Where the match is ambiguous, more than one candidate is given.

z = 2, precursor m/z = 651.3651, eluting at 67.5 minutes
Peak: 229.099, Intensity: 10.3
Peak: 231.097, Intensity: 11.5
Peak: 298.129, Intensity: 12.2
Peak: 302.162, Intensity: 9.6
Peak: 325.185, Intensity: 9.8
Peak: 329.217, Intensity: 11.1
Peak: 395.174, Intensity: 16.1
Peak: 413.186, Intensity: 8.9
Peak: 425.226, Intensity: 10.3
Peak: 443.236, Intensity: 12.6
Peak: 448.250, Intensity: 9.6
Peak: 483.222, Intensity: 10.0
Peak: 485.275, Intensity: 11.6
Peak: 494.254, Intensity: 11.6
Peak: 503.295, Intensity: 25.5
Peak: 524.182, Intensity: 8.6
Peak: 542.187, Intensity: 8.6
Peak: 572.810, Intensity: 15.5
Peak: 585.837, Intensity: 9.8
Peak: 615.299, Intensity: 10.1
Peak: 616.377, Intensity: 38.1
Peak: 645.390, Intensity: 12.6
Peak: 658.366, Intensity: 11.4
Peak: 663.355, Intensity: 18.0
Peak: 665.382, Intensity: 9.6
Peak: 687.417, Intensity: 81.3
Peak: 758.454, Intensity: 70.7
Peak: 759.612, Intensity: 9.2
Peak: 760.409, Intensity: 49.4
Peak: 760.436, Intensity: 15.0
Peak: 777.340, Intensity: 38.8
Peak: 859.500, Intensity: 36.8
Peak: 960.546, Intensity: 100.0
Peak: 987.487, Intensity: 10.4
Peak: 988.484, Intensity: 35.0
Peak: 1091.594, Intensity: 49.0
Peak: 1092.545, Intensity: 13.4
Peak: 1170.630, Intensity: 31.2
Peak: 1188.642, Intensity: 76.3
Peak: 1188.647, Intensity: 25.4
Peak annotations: y5 at 503.295 | y6 +L at 616.377 | y7 +A at 687.417 | y8 +A at 758.454 | y9 +T at 859.500 | y10 +T at 960.546 | y11 +M at 1091.594 | y12 +P at 1188.642 | b4 at 443.236 | y12-18 at 1170.630 | b4-18 at 425.226
Proposed peptides:
1. IPMTTAALGGTLR - 99%
PTMs: none
Chemical formula: C56H100N16O17S
Monoisotopic mass: 1300.7173 Da
Error: -1.3 ppm
Matched intensity: 55%
Cleavages seen: 8 of 12
Protein match: DnaJ homolog 1, mitochondrial (mdj1, P87239)
Position in protein: 375-387
Species: Schizosaccharomyces pombe
Measured neutral mass: 1300.716 Da
Residues the ladder does not order: G9-R13

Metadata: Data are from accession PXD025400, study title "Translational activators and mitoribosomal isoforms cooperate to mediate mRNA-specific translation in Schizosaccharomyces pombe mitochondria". Sample: Schizosaccharomyces pombe 927. The sample: material: mitochondria; extract: anti-cMyc immunoprecipitate. The peptides result from digestion with trypsin. The spectra were recorded on timsTOF Pro.